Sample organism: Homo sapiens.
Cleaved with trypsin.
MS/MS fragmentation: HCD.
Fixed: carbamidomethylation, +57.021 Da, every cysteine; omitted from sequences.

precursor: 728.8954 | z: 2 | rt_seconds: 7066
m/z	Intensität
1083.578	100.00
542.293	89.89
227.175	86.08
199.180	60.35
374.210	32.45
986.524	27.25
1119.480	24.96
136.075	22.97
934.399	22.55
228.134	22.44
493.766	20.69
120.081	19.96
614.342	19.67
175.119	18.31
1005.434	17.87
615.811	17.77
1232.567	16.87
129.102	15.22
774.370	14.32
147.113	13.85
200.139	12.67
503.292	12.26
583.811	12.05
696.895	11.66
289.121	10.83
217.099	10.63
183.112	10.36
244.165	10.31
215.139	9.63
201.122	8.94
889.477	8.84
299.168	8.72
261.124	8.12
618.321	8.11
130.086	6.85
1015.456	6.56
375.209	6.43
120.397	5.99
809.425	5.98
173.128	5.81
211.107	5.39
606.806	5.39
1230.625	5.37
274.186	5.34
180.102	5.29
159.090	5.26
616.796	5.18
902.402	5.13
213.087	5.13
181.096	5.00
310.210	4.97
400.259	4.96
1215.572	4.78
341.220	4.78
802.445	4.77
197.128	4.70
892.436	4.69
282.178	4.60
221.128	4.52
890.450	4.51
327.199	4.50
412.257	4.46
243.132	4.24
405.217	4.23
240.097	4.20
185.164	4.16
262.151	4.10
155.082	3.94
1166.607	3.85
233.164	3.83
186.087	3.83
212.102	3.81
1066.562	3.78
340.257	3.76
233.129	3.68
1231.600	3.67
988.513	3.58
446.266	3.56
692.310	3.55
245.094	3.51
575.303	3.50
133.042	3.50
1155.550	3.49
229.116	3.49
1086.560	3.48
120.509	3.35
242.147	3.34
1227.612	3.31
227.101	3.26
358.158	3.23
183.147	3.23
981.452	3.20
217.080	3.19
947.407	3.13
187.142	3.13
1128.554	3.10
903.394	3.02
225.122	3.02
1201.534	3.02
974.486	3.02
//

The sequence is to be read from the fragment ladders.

The neutral mass of the precursor (m/z 728.8954, 2+) is 1455.776 Da.

y series, read from the C-terminus, starting from water plus a proton (19.018):
y1 175.119: +156.101 = R
y2 262.151: +87.032 = S
y4 503.292: +241.141 = a gap that could be L/I + Q
y5 618.321: +115.029 = D
y7 802.445: +184.124 = a gap that could be A + L/I
y8 889.477: +87.032 = S
y9 986.524: +97.047 = P
y10 1083.578: +97.054 = P
y11 1230.625: +147.047 = M(+15.99)
Spacing between the final y ion and MH+: 226.16 = a mass that would fit L/I + L/I

Stepping through the b ions from the N-terminus, beginning from a proton (1.007):
b2 227.175: +226.168 = a mass that would fit L/I + L/I
b3 374.210: +147.035 = M(+15.99)

Putting the steps together: {226.168}M(ox)PPS{184.124}D{241.141}SR. This is not a full sequence.

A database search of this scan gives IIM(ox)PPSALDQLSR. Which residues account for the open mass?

- II: calculated 226.168, observed 226.168
- AL: calculated 184.121, observed 184.124
- QL: calculated 241.143, observed 241.141
Its calculated mass is 1455.776 Da, and the precursor gives 1455.776.

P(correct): 99%
Interpreted peaks:
173.128,internal LS-CO
175.119,y1+
183.112,internal LS-H2O
199.180,a2+
201.122,internal LS
217.099,internal M(ox)P-CO
227.175,b2+
229.116,internal LD
242.147,internal QL
245.094,internal M(ox)P
262.151,y2+
310.210,b3-CH4SO+
374.210,b3+
493.766,y9++
503.292,y4+
542.293,y10++
583.811,y11-CH4SO++
606.806,y11-H2O++
615.811,y11++
618.321,y5+
696.895,precursor-CH4SO++
802.445,y7+
889.477,y8+
986.524,y9+
1083.578,y10+
1166.607,y11-CH4SO+
1230.625,y11+
Likely interfering peptide: ILLNACCPGWVR (2+), giving y2+ 274.186, b3+ 340.257, y5+ 614.342, y6+ 774.370, y7+ 934.399, y8+ 1005.434, y9+ 1119.480, y10+ 1232.567